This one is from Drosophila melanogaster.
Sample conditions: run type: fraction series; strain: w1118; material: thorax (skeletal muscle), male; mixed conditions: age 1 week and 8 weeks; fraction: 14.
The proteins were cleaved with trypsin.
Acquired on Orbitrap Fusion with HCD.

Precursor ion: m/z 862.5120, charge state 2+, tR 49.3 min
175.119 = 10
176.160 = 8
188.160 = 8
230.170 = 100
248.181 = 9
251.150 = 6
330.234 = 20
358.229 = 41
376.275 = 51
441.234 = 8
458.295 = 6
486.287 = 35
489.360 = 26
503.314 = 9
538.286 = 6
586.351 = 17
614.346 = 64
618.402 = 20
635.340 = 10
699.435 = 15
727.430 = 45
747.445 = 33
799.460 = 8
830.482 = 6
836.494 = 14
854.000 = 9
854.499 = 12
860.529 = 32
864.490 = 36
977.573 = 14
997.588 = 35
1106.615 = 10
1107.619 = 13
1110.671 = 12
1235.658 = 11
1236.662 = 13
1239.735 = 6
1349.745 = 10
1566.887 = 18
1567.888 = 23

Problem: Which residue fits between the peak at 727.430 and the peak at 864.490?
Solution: The two peaks differ by 137.060; this matches histidine (H), residue mass 137.059.

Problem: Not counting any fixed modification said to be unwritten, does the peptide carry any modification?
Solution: Yes, record a TMT 6/10/11-plex tag on the N-terminus and a TMT 6/10/11-plex tag on K10.

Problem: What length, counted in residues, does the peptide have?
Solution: Residues: 10.

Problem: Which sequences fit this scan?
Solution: (+229.16)-QQQLHLEELK(+229.16) (99%)

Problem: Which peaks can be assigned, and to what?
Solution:
376.275: y1
489.360: y2
618.402: y3
747.445: y4
860.529: y5
997.588: y6
1110.671: y7
358.229: b1
486.287: b2
614.346: b3
727.430: b4
864.490: b5
977.573: b6
1106.615: b7
1235.658: b8
330.234: a1
458.295: a2
586.351: a3
699.435: a4
836.494: a5
854.000: prec-NH3 2+
251.150: LH internal
230.170: cleaved tag
854.499: prec-NH3 2+ isotope
1107.619: b7 isotope
1236.662: b8 isotope

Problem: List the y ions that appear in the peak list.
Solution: y1, y2, y3, y4, y5, y6 and y7.